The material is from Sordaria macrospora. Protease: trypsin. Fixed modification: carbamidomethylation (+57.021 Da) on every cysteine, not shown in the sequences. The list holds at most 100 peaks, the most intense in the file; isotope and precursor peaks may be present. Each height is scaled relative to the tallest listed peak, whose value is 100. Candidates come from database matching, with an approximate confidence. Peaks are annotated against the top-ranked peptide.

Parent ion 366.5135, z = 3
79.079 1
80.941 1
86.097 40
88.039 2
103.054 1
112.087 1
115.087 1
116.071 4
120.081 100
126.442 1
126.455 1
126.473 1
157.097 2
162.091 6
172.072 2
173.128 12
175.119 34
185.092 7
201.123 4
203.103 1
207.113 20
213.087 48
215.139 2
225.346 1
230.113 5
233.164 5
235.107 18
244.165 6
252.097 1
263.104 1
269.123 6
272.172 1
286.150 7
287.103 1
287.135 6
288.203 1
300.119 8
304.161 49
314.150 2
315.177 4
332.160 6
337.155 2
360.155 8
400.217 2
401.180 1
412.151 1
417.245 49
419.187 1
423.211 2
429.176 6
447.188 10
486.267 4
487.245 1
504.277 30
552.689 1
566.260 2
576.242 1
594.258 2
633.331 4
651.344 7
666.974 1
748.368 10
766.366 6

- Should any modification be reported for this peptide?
  No, nothing to report.

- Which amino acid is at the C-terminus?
  Arginine (R)

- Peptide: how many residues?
  Residues: 9.

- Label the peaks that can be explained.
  {"120.081": "imm F", "417.245": "y3+", "304.161": "y2+", "213.087": "internal PD", "86.097": "imm L/I", "175.119": "y1+", "504.277": "y4+", "207.113": "a2+", "235.107": "b2+", "173.128": "internal SI-CO", "748.368": "y6-H2O+", "447.188": "b4+", "360.155": "internal PDF", "300.119": "internal SPD", "651.344": "y5+", "185.092": "internal SP", "286.150": "y2-H2O+", "429.176": "b4-H2O+", "766.366": "y6+", "287.135": "y2-NH3+", "332.160": "b3+", "633.331": "y5-H2O+", "486.267": "y4-H2O+", "201.123": "internal SI", "594.258": "b5+", "400.217": "y3-NH3+", "566.260": "a5+", "157.097": "internal SP-CO", "314.150": "b3-H2O+", "423.211": "y7-H2O++", "88.039": "imm D", "576.242": "b5-H2O+", "112.087": "imm R-NH3", "263.104": "internal DF"}

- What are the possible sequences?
  FSPDFSIER
Conf.: secure, 99%

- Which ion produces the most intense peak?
  Identity of m/z 120.081: imm F - the immonium ion of phenylalanine.

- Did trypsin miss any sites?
  Missed cleavages: none.

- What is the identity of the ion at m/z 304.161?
  The m/z 304.161 peak is y2+, meaning the last 2 residues (ER), charge 1+.

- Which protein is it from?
  BTB domain-containing protein (SMACR_07310, A0A8S8ZHR1), residues 414 to 422.